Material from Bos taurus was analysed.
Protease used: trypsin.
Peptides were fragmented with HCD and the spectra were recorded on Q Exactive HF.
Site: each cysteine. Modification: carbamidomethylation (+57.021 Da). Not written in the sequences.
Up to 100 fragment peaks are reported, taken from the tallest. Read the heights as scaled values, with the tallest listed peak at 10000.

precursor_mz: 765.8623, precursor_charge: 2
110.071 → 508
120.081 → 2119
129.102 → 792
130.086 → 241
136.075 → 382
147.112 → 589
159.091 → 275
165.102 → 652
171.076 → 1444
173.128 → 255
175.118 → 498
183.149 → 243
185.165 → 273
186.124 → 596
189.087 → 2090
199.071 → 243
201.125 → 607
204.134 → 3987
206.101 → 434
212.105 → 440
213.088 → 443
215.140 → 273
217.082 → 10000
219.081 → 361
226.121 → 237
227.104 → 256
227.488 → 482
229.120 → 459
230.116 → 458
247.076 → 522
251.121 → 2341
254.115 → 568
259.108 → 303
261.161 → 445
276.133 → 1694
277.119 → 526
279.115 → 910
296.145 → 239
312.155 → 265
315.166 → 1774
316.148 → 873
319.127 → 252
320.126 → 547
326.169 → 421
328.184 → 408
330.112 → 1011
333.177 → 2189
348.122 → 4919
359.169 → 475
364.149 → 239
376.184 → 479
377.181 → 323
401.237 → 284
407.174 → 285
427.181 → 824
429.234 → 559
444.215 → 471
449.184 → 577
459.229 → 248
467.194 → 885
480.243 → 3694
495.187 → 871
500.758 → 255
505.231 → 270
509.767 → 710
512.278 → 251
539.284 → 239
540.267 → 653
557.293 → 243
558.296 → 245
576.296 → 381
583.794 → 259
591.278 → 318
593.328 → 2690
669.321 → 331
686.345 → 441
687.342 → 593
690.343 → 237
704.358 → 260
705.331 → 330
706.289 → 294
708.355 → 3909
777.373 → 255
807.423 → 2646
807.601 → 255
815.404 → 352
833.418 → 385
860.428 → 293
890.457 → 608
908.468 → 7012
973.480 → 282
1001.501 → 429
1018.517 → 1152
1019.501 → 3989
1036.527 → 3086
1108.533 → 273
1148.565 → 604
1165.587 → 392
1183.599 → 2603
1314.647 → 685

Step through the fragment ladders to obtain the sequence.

Neutral precursor mass: 1529.710 Da, from m/z 765.8623 at charge 2+.

y series from the C-terminal end, starting value H2O + H+ (19.018):
y1 147.112: +128.094 = K
y2 204.134: +57.022 = G
y3 333.177: +129.043 = E
y4 480.243: +147.066 = F
y5 593.328: +113.085 = L/I
y6 708.355: +115.027 = D
y7 807.423: +99.068 = V
y8 908.468: +101.045 = T
y9 1036.527: +128.059 = Q
y10 1183.599: +147.072 = F
y11 1314.647: +131.048 = M
Subtract the last y ion from the whole peptide (MH+): 216.07 = possibly D + T, or E + S

From the N-terminus, the b series, with one proton (1.007) as its origin:
b2 217.082: +216.075 = possibly D + T, or E + S
b3 348.122: +131.040 = M
b4 495.187: +147.065 = F

Putting the steps together: [216.075 Da]MFQTVDLFEGK. This is not a full sequence. Any L could be I.

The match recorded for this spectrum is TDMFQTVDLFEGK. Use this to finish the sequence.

216.075 Da is TD, whose residues add up to 216.075.
The peptide's calculated mass is 1529.707 Da.

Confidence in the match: near certain
Peak assignments:
120.081 → imm F
129.102 → y1-H2O
130.086 → y1-NH3
147.112 → y1
173.128 → internal-TV-CO
186.124 → y2-H2O
189.087 → a2
199.071 → b2-H2O
201.125 → internal-TV
204.134 → y2
217.082 → b2
219.081 → internal-DM-CO
229.120 → internal-DL
247.076 → internal-DM
251.121 → internal-MF-CO
259.108 → internal-FE-H2O
261.161 → internal-LF
276.133 → internal-FQ
277.119 → internal-FE
279.115 → internal-MF
315.166 → y3-H2O
316.148 → y3-NH3
320.126 → a3
328.184 → internal-VDL
330.112 → b3-H2O
333.177 → y3
348.122 → b3
359.169 → internal-FQT-H2O
376.184 → internal-DLF
377.181 → internal-FQT
407.174 → internal-MFQ
429.234 → internal-TVDL
467.194 → a4
480.243 → y4
495.187 → b4
505.231 → internal-DLFE
509.767 → y9-H2O++
576.296 → y5-NH3
583.794 → y10-NH3++
593.328 → y5
690.343 → y6-H2O
706.289 → b6-H2O
708.355 → y6
807.423 → y7
890.457 → y8-H2O
908.468 → y8
1018.517 → y9-H2O
1019.501 → y9-NH3
1036.527 → y9
1165.587 → y10-H2O
1183.599 → y10
1314.647 → y11